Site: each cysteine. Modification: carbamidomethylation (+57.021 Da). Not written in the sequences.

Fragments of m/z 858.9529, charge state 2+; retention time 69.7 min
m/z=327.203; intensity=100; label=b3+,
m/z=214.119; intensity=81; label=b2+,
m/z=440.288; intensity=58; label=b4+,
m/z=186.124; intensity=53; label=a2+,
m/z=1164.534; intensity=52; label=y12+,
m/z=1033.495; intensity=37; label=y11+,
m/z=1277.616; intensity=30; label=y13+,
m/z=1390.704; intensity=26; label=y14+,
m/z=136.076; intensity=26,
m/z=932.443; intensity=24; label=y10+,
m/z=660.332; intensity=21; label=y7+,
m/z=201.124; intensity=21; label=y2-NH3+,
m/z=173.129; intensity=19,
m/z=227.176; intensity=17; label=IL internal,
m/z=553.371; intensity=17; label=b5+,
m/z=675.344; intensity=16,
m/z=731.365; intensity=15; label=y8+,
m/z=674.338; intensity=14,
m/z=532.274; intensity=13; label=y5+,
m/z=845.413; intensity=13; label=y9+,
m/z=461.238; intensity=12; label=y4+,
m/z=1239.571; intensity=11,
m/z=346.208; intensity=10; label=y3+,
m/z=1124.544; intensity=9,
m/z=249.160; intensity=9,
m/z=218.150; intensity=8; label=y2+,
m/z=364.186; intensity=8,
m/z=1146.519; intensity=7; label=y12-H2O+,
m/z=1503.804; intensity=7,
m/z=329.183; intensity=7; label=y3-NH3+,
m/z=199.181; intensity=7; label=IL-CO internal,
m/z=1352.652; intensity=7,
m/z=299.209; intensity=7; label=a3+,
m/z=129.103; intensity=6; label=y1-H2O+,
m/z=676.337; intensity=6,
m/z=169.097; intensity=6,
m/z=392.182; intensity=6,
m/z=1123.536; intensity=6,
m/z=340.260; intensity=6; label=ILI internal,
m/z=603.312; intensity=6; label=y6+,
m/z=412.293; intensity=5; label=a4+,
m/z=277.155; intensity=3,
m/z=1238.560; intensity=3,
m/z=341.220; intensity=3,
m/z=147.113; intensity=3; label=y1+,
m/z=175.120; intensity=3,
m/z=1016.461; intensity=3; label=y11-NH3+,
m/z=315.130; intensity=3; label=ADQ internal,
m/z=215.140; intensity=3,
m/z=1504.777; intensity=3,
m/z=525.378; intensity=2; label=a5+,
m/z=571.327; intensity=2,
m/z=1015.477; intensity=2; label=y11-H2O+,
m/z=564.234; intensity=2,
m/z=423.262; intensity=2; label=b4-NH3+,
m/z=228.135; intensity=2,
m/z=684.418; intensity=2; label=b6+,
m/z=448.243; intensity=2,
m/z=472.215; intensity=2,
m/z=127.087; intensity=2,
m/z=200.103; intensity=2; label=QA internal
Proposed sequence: NVILIMTSNAGAADQAK, 99%
PTMs: none; Molecular formula: C72H125N21O25S; Calculated mass: 1715.8876 Da; Precursor mass error: +2.1 ppm; Share of listed intensity explained: 79%; Cleavages seen: 15 of 16; Species: Paracoccus denitrificans; Measured neutral mass: 1715.891 Da

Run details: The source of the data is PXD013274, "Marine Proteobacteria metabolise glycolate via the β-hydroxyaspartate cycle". The biological source of the sample is Paracoccus denitrificans PD1222. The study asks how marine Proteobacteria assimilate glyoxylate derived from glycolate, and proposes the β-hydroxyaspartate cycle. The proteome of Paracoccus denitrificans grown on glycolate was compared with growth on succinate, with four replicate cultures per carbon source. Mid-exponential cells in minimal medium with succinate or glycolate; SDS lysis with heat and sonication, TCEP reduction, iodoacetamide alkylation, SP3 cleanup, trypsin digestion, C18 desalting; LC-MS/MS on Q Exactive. Sample conditions: strain: PD1222; material: cells; time: mid-exponential phase; extract: SDS lysate, tryptic peptides (SP3). Cleavage enzyme: trypsin. MS used: Q Exactive.